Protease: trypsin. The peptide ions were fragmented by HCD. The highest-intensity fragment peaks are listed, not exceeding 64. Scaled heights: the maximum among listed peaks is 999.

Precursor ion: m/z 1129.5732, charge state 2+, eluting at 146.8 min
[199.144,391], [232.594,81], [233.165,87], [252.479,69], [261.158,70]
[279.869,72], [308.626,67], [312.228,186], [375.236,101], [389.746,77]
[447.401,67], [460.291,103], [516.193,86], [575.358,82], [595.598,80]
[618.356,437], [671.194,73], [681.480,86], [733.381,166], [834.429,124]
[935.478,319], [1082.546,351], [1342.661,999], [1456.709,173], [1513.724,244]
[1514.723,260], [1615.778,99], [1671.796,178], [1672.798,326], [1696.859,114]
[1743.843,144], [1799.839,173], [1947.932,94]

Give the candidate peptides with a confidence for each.
VVIFGAGTGNPYFTTDTAASLR 99%

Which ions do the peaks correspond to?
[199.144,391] b2, [232.594,81] unknown, [233.165,87] int. IF-28, [252.479,69] unknown, [261.158,70] int. IF
[279.869,72] unknown, [308.626,67] unknown, [312.228,186] b3, [375.236,101] y3, [389.746,77] unknown
[447.401,67] unknown, [460.291,103] unknown, [516.193,86] unknown, [575.358,82] unknown, [595.598,80] unknown
[618.356,437] y6, [671.194,73] unknown, [681.480,86] unknown, [733.381,166] y7, [834.429,124] y8
[935.478,319] y9, [1082.546,351] y10, [1342.661,999] y12, [1456.709,173] y13, [1513.724,244] y14
[1514.723,260] y14 13C, [1615.778,99] unknown, [1671.796,178] y16, [1672.798,326] y16 13C, [1696.859,114] unknown
[1743.843,144] unknown, [1799.839,173] y18, [1947.932,94] unknown

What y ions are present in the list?
y3, y6, y7, y8, y9, y10, y12, y13, y14, y16 and y18.

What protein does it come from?
Uridylate kinase (pyrH, P59003), residues 126 to 147.

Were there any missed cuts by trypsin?
Missed cleavages: none.

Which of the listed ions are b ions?
b2 and b3.